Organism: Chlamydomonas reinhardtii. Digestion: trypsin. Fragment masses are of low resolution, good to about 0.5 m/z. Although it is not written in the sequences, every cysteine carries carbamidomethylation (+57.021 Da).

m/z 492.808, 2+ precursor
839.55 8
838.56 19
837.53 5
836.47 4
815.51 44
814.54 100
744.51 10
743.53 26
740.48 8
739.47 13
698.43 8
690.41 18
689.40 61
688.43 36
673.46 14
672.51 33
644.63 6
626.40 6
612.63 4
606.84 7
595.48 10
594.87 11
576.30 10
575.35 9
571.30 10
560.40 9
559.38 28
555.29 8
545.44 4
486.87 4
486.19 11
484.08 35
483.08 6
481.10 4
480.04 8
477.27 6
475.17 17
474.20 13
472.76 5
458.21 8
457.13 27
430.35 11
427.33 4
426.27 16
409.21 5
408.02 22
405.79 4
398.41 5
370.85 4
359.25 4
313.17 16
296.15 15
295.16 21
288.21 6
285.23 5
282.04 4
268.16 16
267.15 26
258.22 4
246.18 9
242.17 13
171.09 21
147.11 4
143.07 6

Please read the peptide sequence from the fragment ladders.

The uncharged mass of the precursor at m/z 492.808 (2+) is 983.601 Da.

y series read C-terminus first; origin at water plus a proton (19.018):
y1 147.11: +128.09 = K/Q
y2 246.18: +99.07 = V
y3 359.25: +113.07 = L/I
y4 430.35: +71.10 = A
y5 559.38: +129.03 = E
y6 672.51: +113.13 = L/I
y7 743.53: +71.02 = A
y8 814.54: +71.01 = A
Between the last y ion and the whole peptide (MH+): 170.07 = tentatively A + V, or G + L/I, order unknown

b series read N-terminus first; origin at a proton (1.007):
b2 171.09: +170.08 = tentatively A + V, or G + L/I, order unknown
b3 242.17: +71.08 = A
b4 313.17: +71.00 = A
b5 426.27: +113.10 = L/I
b6 555.29: +129.02 = E
b7 626.40: +71.11 = A
b8 739.47: +113.07 = L/I
b9 838.56: +99.09 = V
Difference between MH+ less water and the last b ion: 128.04 = K/Q

Result: [170.08]AALEALV(K/Q), incomplete where a mass is shown. Leu and Ile weigh the same, so both are written L.

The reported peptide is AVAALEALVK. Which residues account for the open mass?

170.08 Da is AV, whose residues add up to 170.106.
The whole peptide comes to 983.602 Da, against 983.601 measured.

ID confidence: 99%
Assigned peaks: {"143.07": "a(2)", "147.11": "y(1)", "171.09": "b(2)", "242.17": "b(3)", "246.18": "y(2)", "285.23": "a(4)", "295.16": "b(4)-H2O", "313.17": "b(4)", "359.25": "y(3)", "408.02": "y(8)^2", "426.27": "b(5)", "427.33": "b(5)+i", "430.35": "y(4)", "484.08": "precursor-H2O^2", "555.29": "b(6)", "559.38": "y(5)", "560.40": "y(5)+i", "626.40": "b(7)", "672.51": "y(6)", "673.46": "y(6)+i", "739.47": "b(8)", "740.48": "b(8)+i", "743.53": "y(7)", "744.51": "y(7)+i", "814.54": "y(8)", "815.51": "y(8)+i", "838.56": "b(9)", "839.55": "b(9)+i"}